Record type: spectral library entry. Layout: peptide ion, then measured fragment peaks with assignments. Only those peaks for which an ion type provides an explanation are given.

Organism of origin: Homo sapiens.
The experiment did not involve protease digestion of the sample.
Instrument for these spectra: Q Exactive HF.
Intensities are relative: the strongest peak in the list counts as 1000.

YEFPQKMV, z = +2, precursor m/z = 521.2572
101.071/90 Imm-Q
102.055/75 Imm-E
118.087/101 y(1)
120.081/405 Imm-F
136.076/663 Imm-Y
226.119/258 int(PQ)
265.119/757 a(2)
293.114/874 b(2)
354.215/295 int(PQK)
377.223/208 y(3)
440.183/78 b(3)
485.255/209 int(PQKM)
501.284/178 int(FPQK)
602.335/987 y(5)
749.404/1000 y(6)
860.437/50 y(7)-H2O
878.447/121 y(7)
924.430/127 b(7)
Assignment confidence: very strong

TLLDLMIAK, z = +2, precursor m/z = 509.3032
129.103/43 y(1)-H2O
147.113/15 y(1)
187.145/656 a(2)
197.129/13 b(2)-H2O
199.181/20 int(LL-CO)
201.124/56 y(2)-NH3
215.140/241 b(2)
218.151/34 y(2)
227.176/12 int(LL)
229.119/15 int(LD)
314.209/10 y(3)-NH3
328.224/16 b(3)
331.235/52 y(3)
342.203/47 int(LLD)
360.160/40 int(DLM)
443.250/10 b(4)
445.249/14 y(4)-NH3
462.276/42 y(4)
473.244/87 int(LDLM)
558.334/10 y(5)-NH3
575.360/88 y(5)
690.388/286 y(6)
803.472/1000 y(7)
916.556/54 y(8)
Assignment confidence: very strong

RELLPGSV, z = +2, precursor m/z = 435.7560
118.087/119 y(1)
155.082/59 int(PG)
187.108/83 y(2)-H2O
205.119/136 y(2)
224.104/29 int(PGS-H2O)
242.114/92 int(PGS)
262.141/14 y(3)
286.152/16 b(2)
341.183/120 y(4)-H2O
359.194/181 y(4)
371.241/29 a(3)
399.236/124 b(3)
484.326/359 a(4)
495.294/23 b(4)-NH3
512.320/1000 b(4)
609.374/22 b(5)
638.400/77 a(6)
649.370/14 b(6)-NH3
666.396/545 b(6)
725.433/215 a(7)
735.417/161 b(7)-H2O
753.428/395 b(7)
Assignment confidence: very strong